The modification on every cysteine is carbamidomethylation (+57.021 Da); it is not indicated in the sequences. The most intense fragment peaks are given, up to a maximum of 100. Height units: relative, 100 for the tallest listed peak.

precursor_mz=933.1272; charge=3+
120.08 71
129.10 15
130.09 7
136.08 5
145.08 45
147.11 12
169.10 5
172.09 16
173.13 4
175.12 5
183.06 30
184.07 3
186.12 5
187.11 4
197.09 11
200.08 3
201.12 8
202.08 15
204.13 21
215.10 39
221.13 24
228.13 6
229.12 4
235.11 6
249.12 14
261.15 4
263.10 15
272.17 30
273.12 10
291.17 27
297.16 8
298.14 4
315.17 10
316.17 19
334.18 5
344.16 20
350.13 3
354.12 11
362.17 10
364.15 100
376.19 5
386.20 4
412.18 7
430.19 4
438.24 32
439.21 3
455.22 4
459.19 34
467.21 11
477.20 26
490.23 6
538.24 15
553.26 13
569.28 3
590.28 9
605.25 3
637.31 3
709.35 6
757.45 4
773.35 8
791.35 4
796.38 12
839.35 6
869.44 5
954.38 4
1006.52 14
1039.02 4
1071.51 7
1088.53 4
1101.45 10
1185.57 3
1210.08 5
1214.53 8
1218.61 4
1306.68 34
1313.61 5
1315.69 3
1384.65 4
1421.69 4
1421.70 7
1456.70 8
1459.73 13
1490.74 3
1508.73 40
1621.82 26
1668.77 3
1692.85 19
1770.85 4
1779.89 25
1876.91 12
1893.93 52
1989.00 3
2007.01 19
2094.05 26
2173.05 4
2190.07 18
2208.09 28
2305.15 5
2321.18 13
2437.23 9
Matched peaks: y1 at 147.11, y2 at 204.13, y3 at 291.17, y4 at 438.24, y5 at 553.26, y7 at 709.35, y8 at 796.38, y10 at 1006.52, y13 at 1306.68, y14 at 1421.70, y15 at 1508.73, y16 at 1621.82, y17 at 1692.85, y18 at 1779.89, y19 at 1893.93, y20 at 2007.01, y21 at 2094.05, y22 at 2208.09, y23 at 2321.18, y24++ at 1218.61, b2 at 215.10, b3 at 362.17, b4 at 477.20, b5 at 590.28, b7 at 791.35, y1-H2O at 129.10, y1-NH3 at 130.09, y2-H2O at 186.12, y19-NH3 at 1876.91, y20-H2O at 1989.00, y21-NH3++ at 1039.02, y22-H2O at 2190.07, y24-NH3++ at 1210.08, b2-H2O at 197.09, b3-H2O at 344.16, b4-H2O at 459.19, b7-H2O at 773.35, a2 at 187.11, a3 at 334.18, int SI-CO at 173.13, int NS-H2O at 184.07, int SI at 201.12, int NS at 202.08, int TF-CO at 221.13, int LN at 228.13, int DL at 229.12, int FS at 235.11, int TF at 249.12, int FD at 263.10, int NSA at 273.12, int LNS-H2O at 297.16, int LNS at 315.17, int DFS at 350.13, int TFD at 364.15, int FDL at 376.19, int INSA at 386.20, int DLNS at 430.19, int FDLN at 490.23, F immonium at 120.08
Leading candidate: (+42.01)-ATFDLNSINSALSDSGRPISGVDFSGK (99%)
Molecular formula: C120H189N33O44; Calculated monoisotopic mass: 2796.3566 Da; Error: +1.1 ppm; Explained intensity: 74%; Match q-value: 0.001; Precursor neutral mass: 2796.360 Da; Residues the ladder does not order: A1-T2, S15-R17, P18-I19, G21-V22

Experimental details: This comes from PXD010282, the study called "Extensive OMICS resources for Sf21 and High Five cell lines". Species in the dataset: Spodoptera frugiperda and Trichoplusia ni. The digesting enzyme was trypsin. Charge deconvolution was applied to those fragments whose charge was readable.